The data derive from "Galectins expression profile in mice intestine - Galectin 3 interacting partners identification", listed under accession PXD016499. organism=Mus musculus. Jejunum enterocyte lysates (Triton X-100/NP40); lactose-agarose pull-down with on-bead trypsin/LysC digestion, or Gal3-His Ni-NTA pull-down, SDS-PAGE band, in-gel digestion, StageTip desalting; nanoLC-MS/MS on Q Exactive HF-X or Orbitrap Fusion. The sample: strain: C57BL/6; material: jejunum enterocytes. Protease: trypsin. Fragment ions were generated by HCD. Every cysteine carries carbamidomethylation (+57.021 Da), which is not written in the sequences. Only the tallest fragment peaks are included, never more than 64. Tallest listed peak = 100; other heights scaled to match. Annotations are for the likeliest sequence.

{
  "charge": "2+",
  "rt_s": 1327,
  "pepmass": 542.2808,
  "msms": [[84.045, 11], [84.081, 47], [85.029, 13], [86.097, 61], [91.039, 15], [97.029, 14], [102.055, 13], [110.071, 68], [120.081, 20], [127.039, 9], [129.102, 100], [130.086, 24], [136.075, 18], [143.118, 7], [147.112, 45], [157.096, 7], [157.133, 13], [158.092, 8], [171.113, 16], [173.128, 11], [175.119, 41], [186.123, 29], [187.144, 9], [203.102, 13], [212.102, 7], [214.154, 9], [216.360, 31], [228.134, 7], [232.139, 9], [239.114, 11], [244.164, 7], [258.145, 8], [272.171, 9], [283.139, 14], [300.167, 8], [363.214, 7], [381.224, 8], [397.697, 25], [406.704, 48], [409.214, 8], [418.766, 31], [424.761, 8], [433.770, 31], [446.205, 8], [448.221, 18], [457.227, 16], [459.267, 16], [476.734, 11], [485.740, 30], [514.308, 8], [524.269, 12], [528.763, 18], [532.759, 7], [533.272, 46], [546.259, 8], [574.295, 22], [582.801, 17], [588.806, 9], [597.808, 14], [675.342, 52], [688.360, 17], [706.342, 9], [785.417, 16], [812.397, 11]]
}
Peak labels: 175.119 [y1 +R] | 232.139 [y2 +G] | 459.267 [y4 +NI] | 574.295 [y5 +D] | 675.342 [y6 +T] | 812.397 [y7 +H] | 406.704 [y7^2] | 457.227 [y8^2 +T] | 485.740 [y9^2 +G] | 171.113 [b2 +LG] | 409.214 [b4 +TH] | 158.092 [y1-NH3] | 397.697 [y7-H2O^2] | 448.221 [y8-H2O^2] | 476.734 [y9-H2O^2] | 143.118 [a2] | 244.164 [a3] | 381.224 [a4] | 533.272 [precursor-H2O^2] | 228.134 [int(NI)] | 239.114 [int(TH)] | 86.097 [immonium L/I] | 110.071 [immonium H]
Matches:
* LGTHTDNIGR, probability 99%
Mass error: +0.2 ppm; Intensity explained: 43%; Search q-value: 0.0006; Organism: Mus musculus